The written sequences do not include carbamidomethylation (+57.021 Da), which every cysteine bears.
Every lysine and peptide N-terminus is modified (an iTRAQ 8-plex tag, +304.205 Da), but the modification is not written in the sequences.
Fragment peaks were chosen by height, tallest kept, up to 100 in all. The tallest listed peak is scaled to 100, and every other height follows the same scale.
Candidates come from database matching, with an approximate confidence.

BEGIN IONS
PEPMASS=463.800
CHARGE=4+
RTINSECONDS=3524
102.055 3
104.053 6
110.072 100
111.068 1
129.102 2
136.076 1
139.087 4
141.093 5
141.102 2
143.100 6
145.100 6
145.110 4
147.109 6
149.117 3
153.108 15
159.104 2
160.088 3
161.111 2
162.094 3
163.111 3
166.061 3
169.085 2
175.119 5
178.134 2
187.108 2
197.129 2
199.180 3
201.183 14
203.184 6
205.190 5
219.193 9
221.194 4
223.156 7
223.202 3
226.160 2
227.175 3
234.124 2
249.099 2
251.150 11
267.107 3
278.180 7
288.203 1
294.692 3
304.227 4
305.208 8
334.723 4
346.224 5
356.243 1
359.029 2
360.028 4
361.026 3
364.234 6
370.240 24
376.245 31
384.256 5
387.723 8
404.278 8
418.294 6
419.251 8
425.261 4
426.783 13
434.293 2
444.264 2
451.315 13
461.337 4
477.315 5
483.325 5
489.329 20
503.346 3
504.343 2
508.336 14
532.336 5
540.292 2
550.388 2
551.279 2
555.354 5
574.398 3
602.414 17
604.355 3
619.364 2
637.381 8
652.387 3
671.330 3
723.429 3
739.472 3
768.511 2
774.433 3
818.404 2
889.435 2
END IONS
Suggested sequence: ALLHLLLHEGK - highly likely
Modifications: only the fixed ones
Elemental formula: C72[13C]14H146N22[15N]2O20
Theoretical neutral mass: 1851.1556 Da
Matched intensity: 57%
Bond coverage: 10 of 10
Measured neutral mass: 1851.171 Da
Cleavage: one end was not made by the enzyme
Order taken from the database: none
Fragment ions: E immonium at 102.055, H immonium at 110.072, internal LL-CO at 199.180, internal LH-CO at 223.156, y1++ at 226.160, internal LL at 227.175, internal HE-H2O at 249.099, internal LH at 251.150, internal HE at 267.107, whole tag at 305.208, internal LLH at 364.234, b4++ at 370.240, b1 at 376.245, y4++ at 387.723, b5++ at 426.783, y1-NH3 at 434.293, y5++ at 444.264, y1 at 451.315, a2 at 461.337, internal LLHL at 477.315, b6++ at 483.325, b2 at 489.329, y2 at 508.336, b3 at 602.414, y3-H2O at 619.364, y3 at 637.381, b4 at 739.472, y4 at 774.433

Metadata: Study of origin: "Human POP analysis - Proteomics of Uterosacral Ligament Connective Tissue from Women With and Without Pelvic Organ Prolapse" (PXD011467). Sample from Homo sapiens. Experimental condition: material: uterosacral ligament connective tissue. The protease here was trypsin. Mass spectrometer used: Q Exactive.